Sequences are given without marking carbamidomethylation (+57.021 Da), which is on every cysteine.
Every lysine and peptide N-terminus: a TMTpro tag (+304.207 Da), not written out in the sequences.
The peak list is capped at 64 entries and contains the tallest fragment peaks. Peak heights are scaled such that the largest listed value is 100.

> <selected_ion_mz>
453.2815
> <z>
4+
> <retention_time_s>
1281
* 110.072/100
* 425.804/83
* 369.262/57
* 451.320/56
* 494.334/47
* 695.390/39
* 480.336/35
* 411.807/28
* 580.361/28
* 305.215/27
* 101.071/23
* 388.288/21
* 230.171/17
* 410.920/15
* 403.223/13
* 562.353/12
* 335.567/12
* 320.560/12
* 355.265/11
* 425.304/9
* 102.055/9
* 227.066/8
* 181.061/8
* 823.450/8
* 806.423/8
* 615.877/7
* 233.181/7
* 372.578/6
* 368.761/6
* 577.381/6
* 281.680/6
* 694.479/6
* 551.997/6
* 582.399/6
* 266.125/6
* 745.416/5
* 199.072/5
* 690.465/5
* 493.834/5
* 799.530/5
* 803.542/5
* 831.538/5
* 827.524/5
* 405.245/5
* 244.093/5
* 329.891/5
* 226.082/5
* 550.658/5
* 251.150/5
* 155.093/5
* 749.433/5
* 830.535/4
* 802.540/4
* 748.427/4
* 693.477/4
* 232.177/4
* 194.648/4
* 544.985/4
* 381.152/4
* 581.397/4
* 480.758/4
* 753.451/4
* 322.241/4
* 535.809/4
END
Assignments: 110.072 immonium H | 425.804 b2 2+ | 369.262 b1 2+ | 451.320 y1 | 494.334 b3 2+ | 695.390 y3 | 580.361 y2 | 305.215 intact tag | 101.071 immonium Q | 410.920 b5 3+ | 403.223 y4-H2O 2+ | 562.353 y2-H2O | 102.055 immonium E | 823.450 y4 | 806.423 y4-NH3 | 615.877 b5 2+ | 372.578 b4 3+ | 281.680 y2-H2O 2+ | 266.125 HQ internal | 244.093 QD internal | 329.891 b3 3+ | 251.150 LH internal | 381.152 HQD internal | 480.758 y5 2+
Candidate: KLHQDEK - 99%
Intensity explained: 65% | Bond coverage: 6 of 6 | Protein match: Septin-6 (SEPTIN6, Q14141) | Residues: 373-379 | Species: Homo sapiens | Order not fixed by the main ion series: none

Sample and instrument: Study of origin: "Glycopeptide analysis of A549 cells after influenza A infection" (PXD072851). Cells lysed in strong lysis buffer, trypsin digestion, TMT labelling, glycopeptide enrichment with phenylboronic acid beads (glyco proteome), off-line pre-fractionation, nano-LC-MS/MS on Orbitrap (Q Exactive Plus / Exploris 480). The sample: organism: Homo sapiens; influenza A virus; strain: A549; material: cells; fraction: F13. Cleaved with trypsin. Fragmentation technique: HCD.